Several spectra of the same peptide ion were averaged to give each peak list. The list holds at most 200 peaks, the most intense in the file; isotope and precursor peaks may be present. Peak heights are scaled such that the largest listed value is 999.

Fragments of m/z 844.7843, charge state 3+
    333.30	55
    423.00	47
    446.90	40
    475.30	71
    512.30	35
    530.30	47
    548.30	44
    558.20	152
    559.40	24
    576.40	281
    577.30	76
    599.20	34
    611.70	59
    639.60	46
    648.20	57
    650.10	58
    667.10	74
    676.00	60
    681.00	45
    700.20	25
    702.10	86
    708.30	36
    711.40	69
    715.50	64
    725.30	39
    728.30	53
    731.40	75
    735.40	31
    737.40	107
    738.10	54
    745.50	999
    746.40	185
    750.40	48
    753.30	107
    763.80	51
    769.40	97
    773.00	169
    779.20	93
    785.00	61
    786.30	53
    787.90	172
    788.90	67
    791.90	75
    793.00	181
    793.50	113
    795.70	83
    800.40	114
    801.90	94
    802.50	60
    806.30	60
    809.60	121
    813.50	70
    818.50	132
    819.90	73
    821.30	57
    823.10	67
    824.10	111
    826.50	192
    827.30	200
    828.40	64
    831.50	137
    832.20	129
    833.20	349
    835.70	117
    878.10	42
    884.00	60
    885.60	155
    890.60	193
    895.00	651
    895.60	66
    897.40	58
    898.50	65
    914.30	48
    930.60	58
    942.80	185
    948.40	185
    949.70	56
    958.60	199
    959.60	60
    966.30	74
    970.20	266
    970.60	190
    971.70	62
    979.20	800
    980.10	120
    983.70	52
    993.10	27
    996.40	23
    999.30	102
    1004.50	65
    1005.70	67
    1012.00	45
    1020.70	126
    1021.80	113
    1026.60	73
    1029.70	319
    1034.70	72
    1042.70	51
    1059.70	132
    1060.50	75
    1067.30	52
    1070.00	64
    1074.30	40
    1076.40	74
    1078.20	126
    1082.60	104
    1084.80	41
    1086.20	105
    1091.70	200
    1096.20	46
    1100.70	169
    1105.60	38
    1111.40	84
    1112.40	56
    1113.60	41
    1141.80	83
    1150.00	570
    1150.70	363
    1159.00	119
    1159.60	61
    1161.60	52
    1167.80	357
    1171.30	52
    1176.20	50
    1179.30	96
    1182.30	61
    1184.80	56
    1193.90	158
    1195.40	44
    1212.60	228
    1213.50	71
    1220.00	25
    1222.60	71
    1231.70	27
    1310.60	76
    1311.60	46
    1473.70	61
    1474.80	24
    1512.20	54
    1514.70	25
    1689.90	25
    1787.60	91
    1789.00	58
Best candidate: VVYLTPFGAYAQYTNVPTTLVSK (almost certain, 99%)
Mods: none
Monoisotopic mass: 2531.3312 Da
Matched intensity: 43%
Backbone bonds with an ion: 14 of 22
Protein match: Probable quinone oxidoreductase (zta1, O74489)
Residues: 86-108
Order taken from the database: P6-A9, N15-V16, P17-L20
Interpreted peaks: y3+ = 333.30; y7+ = 745.50; y9+ = 958.60; y10+ = 1059.70; y11+ = 1222.60; y12++ = 676.00; y13++ = 711.40; y14++ = 793.00; y18++ = 979.20; y19++ = 1029.70; y20++ = 1086.20; y21++ = 1167.80; b4+ = 475.30; b5+ = 576.40; b9+ = 948.40; b12+ = 1310.60; b13+ = 1473.70; b13++ = 737.40; b14++ = 787.90; b20++ = 1100.70; b21++ = 1150.00; b22++ = 1193.90; y8-H2O+ = 826.50; y18-H2O++ = 970.20; y19-H2O++ = 1020.70; b7-H2O+ = 802.50; b14-H2O++ = 779.20; b16-H2O++ = 885.60; b20-H2O++ = 1091.70; b5+ iso1 = 577.30; y7+ iso1 = 746.40; y9+ iso1 = 959.60; y10+ iso1 = 1060.50; b12+ iso1 = 1311.60; b13+ iso1 = 1474.80

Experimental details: The analysed material came from Schizosaccharomyces pombe. Ions fragmented via CID. Expect fragment mass errors of up to 0.5 m/z.